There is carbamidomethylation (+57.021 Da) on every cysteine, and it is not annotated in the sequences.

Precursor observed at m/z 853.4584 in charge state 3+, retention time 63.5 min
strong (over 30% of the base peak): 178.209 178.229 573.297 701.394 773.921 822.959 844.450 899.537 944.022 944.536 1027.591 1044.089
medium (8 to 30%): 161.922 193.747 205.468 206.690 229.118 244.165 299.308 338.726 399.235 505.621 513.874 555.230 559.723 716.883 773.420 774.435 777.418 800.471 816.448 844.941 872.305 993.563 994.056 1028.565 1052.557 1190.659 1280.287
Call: IDDQTVK[GG]VINQYQVVKPTAER
Reliability: confident
Also possible: nothing close
Mass error: +1.3 ppm | Backbone bonds with an ion: 13 of 20 | Species: Homo sapiens
Marked peaks: 573.297 (y5) | 701.394 (y6) | 800.471 (y7) | 899.537 (y8) | 1027.591 (y9) | 1190.659 (y10) | 716.883 (y12++) | 773.420 (y13++) | 822.959 (y14++) | 944.022 (y15++) | 993.563 (y16++) | 1044.089 (y17++) | 777.418 (y19+++) | 229.118 (b2) | 773.921 (y13++ M+1)

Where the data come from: organism=Homo sapiens. HEK293T lysates trypsin-digested; K-ε-GG ubiquitin remnant peptides enriched (PTMScan kit); EASY-nLC 1200 C18 120-min gradient; Orbitrap Fusion Lumos DDA, HCD 30%. The sample: strain: HEK293T; material: cells; genotype: mysterin RING finger mutant (H4014N) overexpression; extract: K-ε-GG ubiquitin remnant peptide enrichment. Protein digestion was performed with trypsin. Instrument used: Orbitrap Fusion Lumos. Fragmentation used: HCD.